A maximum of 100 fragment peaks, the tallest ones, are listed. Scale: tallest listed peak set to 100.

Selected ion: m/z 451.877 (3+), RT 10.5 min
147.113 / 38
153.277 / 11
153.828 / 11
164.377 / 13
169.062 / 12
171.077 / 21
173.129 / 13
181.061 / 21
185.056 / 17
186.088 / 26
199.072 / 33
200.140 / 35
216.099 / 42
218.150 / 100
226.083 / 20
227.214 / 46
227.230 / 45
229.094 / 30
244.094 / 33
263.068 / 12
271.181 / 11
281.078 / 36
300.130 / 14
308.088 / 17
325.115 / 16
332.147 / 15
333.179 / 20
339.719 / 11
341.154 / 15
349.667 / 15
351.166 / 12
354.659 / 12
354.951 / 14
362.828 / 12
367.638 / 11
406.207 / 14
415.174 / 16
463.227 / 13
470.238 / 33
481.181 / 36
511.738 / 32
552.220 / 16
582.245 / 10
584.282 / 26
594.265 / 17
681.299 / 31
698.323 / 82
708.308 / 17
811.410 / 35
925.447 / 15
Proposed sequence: NEANNINNHDAK, high
Modified residues: none | Chemical formula: C53H84N20O22 | Calculated mass: 1352.6069 Da | Intensity explained: 58% | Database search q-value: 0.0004 | From protein: Eukaryotic translation initiation factor 4E-binding protein 2 (eif4ebp2, Q6NYL2) | Residues: 89-100 | Species: Danio rerio | Observed mass: 1352.609 Da | Residues whose order the peaks leave open: N1-E2, A3-N4
Fragment annotation:
147.11	y1
186.09	AN internal
200.14	y2-H2O
216.10	a2
218.15	y2
226.08	b2-H2O
229.09	NN internal
244.09	b2
300.13	ANN internal
333.18	y3
341.15	y6-NH3²⁺
349.67	y6²⁺
406.21	y7²⁺
463.23	y8²⁺
470.24	y4
481.18	NNHD internal
511.74	y9-NH3²⁺
584.28	y5
681.30	y6-NH3
698.32	y6
811.41	y7
925.45	y8

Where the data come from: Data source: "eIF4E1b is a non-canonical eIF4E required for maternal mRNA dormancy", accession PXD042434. The origin of the sample is Danio rerio. The study asks how the germline-specific cap-binding protein eIF4E1b stores and represses maternal mRNAs in zebrafish. Interaction partners were identified by anti-GFP immunoprecipitation with mass spectrometry from oocytes and embryos expressing GFP-tagged eIF4E1b or eIF4E1c, with wild-type lysates as bead controls. TMT proteomics of embryo stages and proteomics of mutant gonads were also performed. Cleaved with trypsin. Fragmentation mode: HCD.